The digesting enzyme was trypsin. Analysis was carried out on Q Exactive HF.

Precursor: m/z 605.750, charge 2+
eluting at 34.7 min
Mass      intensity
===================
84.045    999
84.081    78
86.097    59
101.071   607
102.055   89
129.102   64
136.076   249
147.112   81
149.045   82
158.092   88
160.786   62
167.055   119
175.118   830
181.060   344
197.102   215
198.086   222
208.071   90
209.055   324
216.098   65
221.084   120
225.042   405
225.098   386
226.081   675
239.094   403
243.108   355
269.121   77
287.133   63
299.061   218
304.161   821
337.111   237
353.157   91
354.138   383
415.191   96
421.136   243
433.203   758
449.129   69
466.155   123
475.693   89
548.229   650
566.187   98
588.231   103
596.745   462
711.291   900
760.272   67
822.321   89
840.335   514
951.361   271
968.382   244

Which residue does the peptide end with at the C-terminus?
R (arginine).

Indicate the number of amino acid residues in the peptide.
9 residues in total.

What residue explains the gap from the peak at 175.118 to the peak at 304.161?
Peak-to-peak difference 129.043; matches glutamate (E), residue mass 129.043.

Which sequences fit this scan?
QNQEYDEER (99%)

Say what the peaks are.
{"84.05": "imm E-H2O", "711.29": "y5", "175.12": "y1", "304.16": "y2", "433.20": "y3", "226.08": "b2-NH3", "548.23": "y4", "101.07": "a1", "840.34": "y6", "596.75": "precursor-H2O(2+)", "225.10": "b2-H2O", "354.14": "b3-NH3", "243.11": "b2", "951.36": "y7-NH3", "136.08": "imm Y", "415.19": "y3-H2O", "353.16": "b3-H2O", "475.69": "y7-H2O(2+)", "102.06": "imm E", "822.32": "y6-H2O", "158.09": "y1-NH3", "287.13": "y2-NH3"}

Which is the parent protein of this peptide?
peptidylprolyl isomerase (LOC100812597, I1M6M4), residues 508 to 516; number of other genes with the same peptide: 1.